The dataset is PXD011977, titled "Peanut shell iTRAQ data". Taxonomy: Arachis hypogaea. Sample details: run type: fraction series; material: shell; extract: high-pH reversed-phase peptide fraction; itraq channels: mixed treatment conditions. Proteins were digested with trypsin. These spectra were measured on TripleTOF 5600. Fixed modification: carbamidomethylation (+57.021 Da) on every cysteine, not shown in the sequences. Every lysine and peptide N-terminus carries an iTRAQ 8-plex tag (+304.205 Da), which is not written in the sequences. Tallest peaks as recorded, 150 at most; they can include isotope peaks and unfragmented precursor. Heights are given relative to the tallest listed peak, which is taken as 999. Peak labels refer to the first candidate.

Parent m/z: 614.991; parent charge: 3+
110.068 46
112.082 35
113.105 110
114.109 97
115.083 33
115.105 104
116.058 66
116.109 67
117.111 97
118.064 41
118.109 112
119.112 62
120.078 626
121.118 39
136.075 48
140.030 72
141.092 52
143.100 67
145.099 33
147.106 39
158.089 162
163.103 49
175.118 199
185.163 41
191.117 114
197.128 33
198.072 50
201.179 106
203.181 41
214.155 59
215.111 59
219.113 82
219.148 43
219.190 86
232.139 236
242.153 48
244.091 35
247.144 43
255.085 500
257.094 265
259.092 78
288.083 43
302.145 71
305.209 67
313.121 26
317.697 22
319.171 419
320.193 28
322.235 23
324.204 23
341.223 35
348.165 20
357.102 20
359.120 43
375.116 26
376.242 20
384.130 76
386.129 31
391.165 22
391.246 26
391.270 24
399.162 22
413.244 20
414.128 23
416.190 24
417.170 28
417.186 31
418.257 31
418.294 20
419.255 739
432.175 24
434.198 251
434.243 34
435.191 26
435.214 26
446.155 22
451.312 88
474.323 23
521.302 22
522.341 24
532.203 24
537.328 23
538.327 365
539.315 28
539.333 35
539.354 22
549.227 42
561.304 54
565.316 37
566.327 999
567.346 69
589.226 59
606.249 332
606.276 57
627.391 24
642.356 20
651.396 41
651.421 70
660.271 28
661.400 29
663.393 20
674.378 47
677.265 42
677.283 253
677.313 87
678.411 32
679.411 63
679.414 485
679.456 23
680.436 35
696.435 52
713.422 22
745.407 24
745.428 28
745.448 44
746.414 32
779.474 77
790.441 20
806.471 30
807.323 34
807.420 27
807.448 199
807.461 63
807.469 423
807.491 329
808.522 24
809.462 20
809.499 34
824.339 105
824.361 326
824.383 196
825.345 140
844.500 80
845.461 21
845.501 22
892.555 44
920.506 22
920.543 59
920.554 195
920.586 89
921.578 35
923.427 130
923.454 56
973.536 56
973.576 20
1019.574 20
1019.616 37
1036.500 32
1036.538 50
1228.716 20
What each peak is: 175.118 [y1+], 232.139 [y2+], 319.171 [y3+], 434.198 [y4+], 549.227 [y5+], 606.249 [y6+], 677.283 [y7+], 824.361 [y8+], 923.427 [y9+], 1036.500 [y10+], 419.255 [b1+], 566.327 [b2+], 679.411 [b3+], 807.469 [b4+], 920.554 [b5+], 1019.616 [b6+], 215.111 [y2-NH3+], 302.145 [y3-NH3+], 416.190 [y4-H2O+], 417.170 [y4-NH3+], 532.203 [y5-NH3+], 589.226 [y6-NH3+], 660.271 [y7-NH3+], 807.323 [y8-NH3+], 661.400 [b3-H2O+], 790.441 [b4-NH3+], 538.327 [a2+], 651.421 [a3+], 779.474 [a4+], 892.555 [a5+], 191.117 [internal FA-CO], 219.113 [internal FA], 219.148 [internal VF-CO], 244.091 [internal AGD], 247.144 [internal VF], 288.083 [internal GDD], 359.120 [internal AGDD], 375.116 [internal GDDS], 113.105 [tag reporter], 114.109 [tag reporter], 115.105 [tag reporter], 116.109 [tag reporter], 117.111 [tag reporter], 118.109 [tag reporter], 119.112 [tag reporter], 121.118 [tag reporter], 539.333 [a2+ isotope]
ID: NFIQLVFAGDDSGR
How sure: almost certain, 99%
Runners-up: none in contention
PTMs: only the fixed ones
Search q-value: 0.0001
Measured neutral mass: 1841.951 Da
Residues the ladder does not order: none